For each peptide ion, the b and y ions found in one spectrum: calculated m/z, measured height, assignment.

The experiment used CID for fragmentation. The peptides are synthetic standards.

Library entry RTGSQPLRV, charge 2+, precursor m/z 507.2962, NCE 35
258.156=273 <b2>
265.638=104 <b5++>
274.187=179 <y2>
314.164=384 <b6++>
315.178=114 <b3>
350.211=1542 <y6++>
370.706=93 <b7++>
387.271=48 <y3>
402.210=284 <b4>
448.757=10000 <b8++>
484.324=1058 <y4>
530.268=4102 <b5>
612.383=149 <y5>
627.321=88 <b6>
699.415=203 <y6>
740.405=1976 <b7>
756.436=762 <y7>
857.484=1689 <y8>
896.506=5 <b8>

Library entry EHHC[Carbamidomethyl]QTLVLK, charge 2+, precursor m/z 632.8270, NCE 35
260.197=1217 <y2>
267.109=3296 <b2>
287.202=28 <y5++>
351.231=41 <y6++>
359.265=903 <y3>
397.156=53 <b6++>
404.168=881 <b3>
431.247=148 <y7++>
453.698=133 <b7++>
472.349=403 <y4>
499.776=7334 <y8++>
503.232=1239 <b8++>
559.774=1398 <b9++>
564.198=241 <b4>
568.306=5220 <y9++>
573.397=2410 <y5>
692.257=148 <b5>
701.456=842 <y6>
793.305=131 <b6>
861.486=3928 <y7>
906.389=440 <b7>
998.545=10000 <y8>
1005.457=1646 <b8>
1118.541=1332 <b9>
1135.604=60 <y9>

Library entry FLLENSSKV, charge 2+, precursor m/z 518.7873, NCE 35
210.626=2 <y4++>
246.181=269 <y2>
261.160=4084 <b2>
267.648=7 <y5++>
332.169=6 <y6++>
333.213=264 <y3>
374.244=822 <b3>
388.711=676 <y7++>
420.245=397 <y4>
445.253=112 <y8++>
460.248=1656 <b8++>
503.286=676 <b4>
534.288=1307 <y5>
617.329=313 <b5>
663.331=3059 <y6>
704.361=224 <b6>
776.415=10000 <y7>
791.393=797 <b7>
889.499=385 <y8>
919.488=1120 <b8>

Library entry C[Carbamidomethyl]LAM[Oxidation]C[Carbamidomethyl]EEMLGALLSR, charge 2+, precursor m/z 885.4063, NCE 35
262.151=785 <y2>
274.122=385 <b2>
345.159=1256 <b3>
365.235=8 <y7++>
375.235=2369 <y3>
488.319=4153 <y4>
492.194=867 <b4>
495.276=11 <y9++>
559.356=1687 <y5>
616.378=10000 <y6>
639.813=157 <y11++>
652.225=464 <b5>
713.330=730 <y12++>
729.462=3904 <y7>
748.849=1462 <y13++>
781.268=875 <b6>
805.391=257 <y14++>
860.502=2847 <y8>
910.310=698 <b7>
989.545=2551 <y9>
1041.351=1671 <b8>
1118.587=1978 <y10>
1154.435=3909 <b9>
1211.456=939 <b10>
1278.618=3350 <y11>
1282.493=2666 <b11>
1395.578=1993 <b12>
1425.653=2039 <y12>
1496.691=2434 <y13>
1508.662=1559 <b13>
1595.694=327 <b14>
1609.775=7 <y14>

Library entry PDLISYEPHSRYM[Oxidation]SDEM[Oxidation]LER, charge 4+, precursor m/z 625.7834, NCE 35
175.119=14 <y1>
209.126=35 <y3++>
213.087=1713 <b2>
304.162=93 <y2>
326.171=1815 <b3>
347.165=106 <y5++>
404.679=80 <y6++>
417.246=244 <y3>
432.551=126 <b11+++>
439.255=806 <b4>
448.195=260 <y7++>
483.543=196 <y11+++>
526.287=895 <b5>
526.756=525 <b9++>
529.229=525 <y12+++>
561.580=9668 <y13+++>
564.281=618 <y4>
570.272=106 <b10++>
603.244=1396 <y9++>
603.270=1396 <b15+++>
604.594=980 <y14+++>
646.284=245 <b16+++>
648.323=77 <b11++>
687.960=10000 <y16+++>
689.350=2084 <b6>
693.324=964 <y5>
724.811=1025 <y11++>
725.654=5103 <y17+++>
732.991=325 <b18+++>
763.349=7104 <y18+++>
776.005=231 <b19+++>
803.372=302 <b13++>
818.393=1364 <b7>
841.867=5190 <y13++>
895.383=370 <y7>
906.388=779 <y14++>
915.446=126 <b8>
987.920=482 <y15++>
1087.978=131 <y17++>
1202.033=13 <y19++>
1205.481=58 <y9>

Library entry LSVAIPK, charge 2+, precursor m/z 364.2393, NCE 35
147.113=99 <y1>
201.123=4089 <b2>
244.166=1760 <y2>
264.181=547 <y5++>
300.192=240 <b3>
307.697=38 <y6++>
357.250=753 <y3>
371.229=310 <b4>
428.287=3127 <y4>
484.313=577 <b5>
527.355=10000 <y5>
581.366=100 <b6>
614.387=3662 <y6>

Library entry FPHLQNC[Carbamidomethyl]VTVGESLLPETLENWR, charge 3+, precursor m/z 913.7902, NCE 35
312.169=34 <b5++>
359.188=20 <y5++>
361.198=149 <y2>
369.190=43 <b6++>
382.187=50 <b3>
449.205=19 <b7++>
474.233=34 <y7++>
475.241=285 <y3>
495.271=54 <b4>
498.740=68 <b8++>
522.759=691 <y8++>
549.263=56 <b9++>
579.301=389 <y9++>
598.798=56 <b10++>
604.284=567 <y4>
623.330=248 <b5>
627.308=75 <b11++>
635.843=108 <y10++>
679.359=67 <y11++>
691.830=238 <b12++>
717.368=402 <y5>
735.346=442 <b13++>
737.373=344 <b6>
772.391=222 <y13++>
791.888=1715 <b14++>
818.416=599 <y6>
821.925=276 <y14++>
848.430=8887 <b15++>
872.449=182 <y15++>
897.404=302 <b7>
947.458=213 <y7>
961.477=292 <b17++>
996.472=202 <b8>
1012.001=303 <b18++>
1044.511=10000 <y8>
1059.020=68 <y18++>
1068.543=770 <b19++>
1097.520=181 <b9>
1133.065=620 <b20++>
1157.595=1545 <y9>
1179.592=75 <y20++>
1190.086=558 <b21++>
1196.588=298 <b10>
1248.121=74 <y21++>
1253.609=44 <b11>
1270.679=247 <y10>
1283.126=559 <b22++>
1296.647=90 <y22++>
1357.711=112 <y11>
1382.652=73 <b12>
1469.684=63 <b13>
1486.754=56 <y12>
1543.775=57 <y13>
1582.768=174 <b14>
1642.844=3 <y14>
1695.852=317 <b15>
1743.891=5 <y15>

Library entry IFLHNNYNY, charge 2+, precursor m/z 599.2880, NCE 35
182.081=1059 <y1>
261.160=1501 <b2>
296.124=2939 <y2>
313.176=143 <b5++>
370.198=38 <b6++>
374.244=227 <b3>
412.670=27 <y6++>
451.730=1592 <b7++>
459.187=668 <y3>
469.212=192 <y7++>
508.751=10000 <b8++>
511.303=995 <b4>
542.746=220 <y8++>
573.230=1379 <y4>
625.346=402 <b5>
687.273=527 <y5>
739.389=1372 <b6>
824.332=430 <y6>
902.452=8218 <b7>
937.416=1715 <y7>
1016.495=5044 <b8>
1084.485=191 <y8>

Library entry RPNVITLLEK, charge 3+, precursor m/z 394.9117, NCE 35
147.113=178 <y1>
184.606=9 <b3++>
195.123=61 <y3++>
234.140=457 <b4++>
251.665=237 <y4++>
254.161=2030 <b2>
290.682=7012 <b5++>
302.189=1406 <y5++>
341.206=1082 <b6++>
358.731=1964 <y6++>
368.204=1138 <b3>
389.239=1494 <y3>
408.265=93 <y7++>
454.290=298 <b8++>
465.287=1816 <y8++>
467.272=6914 <b4>
502.324=868 <y4>
513.813=10 <y9++>
518.811=384 <b9++>
580.357=692 <b5>
603.371=10000 <y5>
681.404=206 <b6>
716.455=1523 <y6>
794.488=68 <b7>
815.524=4 <y7>
907.572=3 <b8>

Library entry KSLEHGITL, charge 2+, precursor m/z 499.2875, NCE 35
216.134=130 <b2>
233.150=4265 <y2>
270.661=11 <y5++>
298.164=36 <b5++>
326.674=199 <b6++>
329.218=163 <b3>
346.234=166 <y3>
383.216=2096 <b7++>
403.255=444 <y4>
433.740=10000 <b8++>
435.240=307 <y8++>
458.261=732 <b4>
540.314=1111 <y5>
595.320=1606 <b5>
652.341=551 <b6>
669.357=323 <y6>
765.425=6650 <b7>
782.441=384 <y7>
866.473=469 <b8>
869.473=2010 <y8>

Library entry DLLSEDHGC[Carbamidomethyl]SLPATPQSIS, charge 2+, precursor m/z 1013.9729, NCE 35
306.166=10 <y3>
342.202=7 <b3>
429.234=19 <b4>
434.225=82 <y4>
514.211=94 <b9++>
531.277=2668 <y5>
557.727=7 <b10++>
558.277=14 <b5>
614.269=59 <b11++>
632.325=927 <y6>
673.304=34 <b6>
698.314=23 <b13++>
703.362=46 <y7>
735.338=15 <y14++>
748.838=67 <b14++>
797.364=31 <b15++>
799.859=78 <y15++>
800.415=7783 <y8>
810.363=126 <b7>
843.375=258 <y16++>
861.394=361 <b16++>
867.384=91 <b8>
899.917=195 <y17++>
904.910=720 <b17++>
913.499=461 <y9>
956.459=1024 <y18++>
961.452=2207 <b18++>
1000.531=252 <y10>
1027.415=262 <b9>
1114.447=355 <b10>
1160.562=51 <y11>
1217.583=61 <y12>
1227.531=10000 <b11>
1324.584=108 <b12>
1354.642=53 <y13>
1395.621=1742 <b13>
1469.669=69 <y14>
1496.669=4561 <b14>
1593.721=6 <b15>
1598.712=24 <y15>
1685.744=28 <y16>
1721.780=65 <b16>
1808.812=12 <b17>

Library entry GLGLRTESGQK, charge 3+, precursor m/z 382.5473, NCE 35
138.089=6 <y2++>
147.113=55 <y1>
171.113=834 <b2>
210.116=27 <y4++>
228.134=57 <b3>
249.163=55 <b5++>
275.171=47 <y2>
325.161=83 <y6++>
332.193=30 <y3>
341.218=69 <b4>
364.208=792 <b7++>
403.212=138 <y7++>
407.725=33 <b8++>
419.225=221 <y4>
436.235=108 <b9++>
459.754=264 <y8++>
488.265=10000 <y9++>
497.319=36 <b5>
500.265=67 <b10++>
548.267=34 <y5>
598.367=9 <b6>
649.315=42 <y6>
727.410=8 <b7>
871.463=3 <b9>